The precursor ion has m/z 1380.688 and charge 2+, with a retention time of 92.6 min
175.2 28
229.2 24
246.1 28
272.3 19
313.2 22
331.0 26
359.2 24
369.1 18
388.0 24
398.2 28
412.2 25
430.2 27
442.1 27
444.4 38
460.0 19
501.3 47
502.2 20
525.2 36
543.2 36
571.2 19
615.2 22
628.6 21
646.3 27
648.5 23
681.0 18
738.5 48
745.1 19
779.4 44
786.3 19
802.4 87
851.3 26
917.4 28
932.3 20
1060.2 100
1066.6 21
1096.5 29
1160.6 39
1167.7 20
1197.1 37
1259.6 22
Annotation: y19++ = 1060.2, b8 = 779.4, b5 = 444.4, b6 = 543.2, b6-H2O = 525.2, y1 = 175.2, b4 = 331.0, b4-H2O = 313.2, y9 or b11 = 1066.6, y10 = 1167.7
Candidate sequences:
  GSSVLVVHGDDGLDELTTTTTSTIWR: probable
Mods: none; Monoisotopic mass: 2759.3614 Da; Bonds covered: 7 of 25; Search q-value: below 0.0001; Protein match: Anthranilate phosphoribosyltransferase (trpD, A0R048); Order taken from the database: G1-V4, G9-L16, T17-W25

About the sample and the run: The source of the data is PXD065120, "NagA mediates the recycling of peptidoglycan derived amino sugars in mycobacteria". Sample organism: Mycolicibacterium smegmatis. Conditions of this sample: material: whole cells; medium: Middlebrook 7H9; time: mid-exponential phase (OD600 0.8); genotype: wild type. Peptides were generated by digestion with trypsin. Mass spectrometer used: Orbitrap Fusion. The fragment scans are low resolution (about ±0.5 m/z).